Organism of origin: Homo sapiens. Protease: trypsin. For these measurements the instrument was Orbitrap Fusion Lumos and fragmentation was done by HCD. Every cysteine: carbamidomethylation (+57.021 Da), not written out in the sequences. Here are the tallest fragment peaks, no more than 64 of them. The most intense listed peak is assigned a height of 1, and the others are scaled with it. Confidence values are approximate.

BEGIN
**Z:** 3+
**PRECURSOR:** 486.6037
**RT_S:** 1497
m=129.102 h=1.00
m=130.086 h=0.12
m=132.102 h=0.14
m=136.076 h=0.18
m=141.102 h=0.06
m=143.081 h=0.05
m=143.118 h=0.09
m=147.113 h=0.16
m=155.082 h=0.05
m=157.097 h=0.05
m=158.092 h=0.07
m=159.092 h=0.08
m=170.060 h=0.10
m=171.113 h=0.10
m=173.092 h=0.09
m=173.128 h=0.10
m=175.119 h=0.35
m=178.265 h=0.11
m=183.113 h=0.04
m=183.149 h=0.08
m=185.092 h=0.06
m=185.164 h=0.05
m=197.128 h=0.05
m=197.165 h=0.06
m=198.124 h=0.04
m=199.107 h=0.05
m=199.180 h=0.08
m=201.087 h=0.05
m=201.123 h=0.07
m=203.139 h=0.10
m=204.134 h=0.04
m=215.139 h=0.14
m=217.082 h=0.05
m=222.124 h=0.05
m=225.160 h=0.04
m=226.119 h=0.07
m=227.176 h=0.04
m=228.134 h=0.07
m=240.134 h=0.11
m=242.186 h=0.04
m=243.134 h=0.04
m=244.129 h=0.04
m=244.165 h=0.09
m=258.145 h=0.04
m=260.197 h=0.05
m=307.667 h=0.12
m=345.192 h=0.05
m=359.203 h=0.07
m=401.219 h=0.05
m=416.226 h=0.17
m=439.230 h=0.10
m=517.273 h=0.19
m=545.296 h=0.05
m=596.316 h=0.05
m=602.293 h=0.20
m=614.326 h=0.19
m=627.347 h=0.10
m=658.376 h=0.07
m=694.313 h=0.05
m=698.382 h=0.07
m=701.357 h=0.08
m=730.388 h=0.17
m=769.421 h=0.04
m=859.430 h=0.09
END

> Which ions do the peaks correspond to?
175.119: y(1)+; 359.203: y(3)+; 416.226: y(4)+; 517.273: y(5)+; 614.326: y(6)+; 307.667: y(6)++; 701.357: y(7)+; 217.082: b(2)+; 173.092: b(3)++; 545.296: b(5)+; 658.376: b(6)+; 158.092: y(1)-NH3+; 596.316: y(6)-H2O+

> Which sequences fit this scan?
TDKSILVSPTGPSR
Probability: 0.99